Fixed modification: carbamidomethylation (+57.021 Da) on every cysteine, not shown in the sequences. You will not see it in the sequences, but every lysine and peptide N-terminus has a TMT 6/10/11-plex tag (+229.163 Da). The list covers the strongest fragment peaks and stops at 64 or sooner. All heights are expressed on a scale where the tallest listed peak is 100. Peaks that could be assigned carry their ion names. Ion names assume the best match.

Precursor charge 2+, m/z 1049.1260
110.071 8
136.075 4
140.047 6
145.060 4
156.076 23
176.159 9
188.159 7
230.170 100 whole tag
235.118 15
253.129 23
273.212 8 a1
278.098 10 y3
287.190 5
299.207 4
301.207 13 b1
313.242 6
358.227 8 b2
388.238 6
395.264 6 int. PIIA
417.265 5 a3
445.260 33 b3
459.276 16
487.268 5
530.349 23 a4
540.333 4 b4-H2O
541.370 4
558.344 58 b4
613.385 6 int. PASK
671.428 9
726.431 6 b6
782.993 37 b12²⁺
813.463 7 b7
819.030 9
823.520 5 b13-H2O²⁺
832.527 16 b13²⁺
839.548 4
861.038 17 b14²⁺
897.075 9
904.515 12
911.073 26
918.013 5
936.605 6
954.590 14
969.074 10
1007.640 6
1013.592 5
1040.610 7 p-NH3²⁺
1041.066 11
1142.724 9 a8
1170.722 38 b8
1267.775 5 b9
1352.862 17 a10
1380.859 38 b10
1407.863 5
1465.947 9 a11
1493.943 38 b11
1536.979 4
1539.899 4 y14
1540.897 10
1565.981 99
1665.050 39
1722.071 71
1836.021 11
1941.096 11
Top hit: AGSLPASKPIIAVGVSGD [strong, 90%]
Formula: C88[13C]8H163N21[15N]2O28
Calculated mass: 2096.2247 Da
Precursor mass error: +6.1 ppm
Backbone bonds with an ion: 14 of 17
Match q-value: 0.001
Specificity: one end was not made by the enzyme
Residues whose order the peaks leave open: P5-A6, S16-D18

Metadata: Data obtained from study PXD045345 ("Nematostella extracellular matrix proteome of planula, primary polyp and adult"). Sample: Nematostella vectensis. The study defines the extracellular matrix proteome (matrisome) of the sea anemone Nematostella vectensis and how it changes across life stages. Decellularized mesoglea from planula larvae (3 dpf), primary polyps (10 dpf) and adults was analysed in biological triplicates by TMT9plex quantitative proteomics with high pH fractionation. Recorded for this sample: material: decellularized mesoglea (extracellular matrix). enzyme=trypsin. MS/MS acquired on Q Exactive.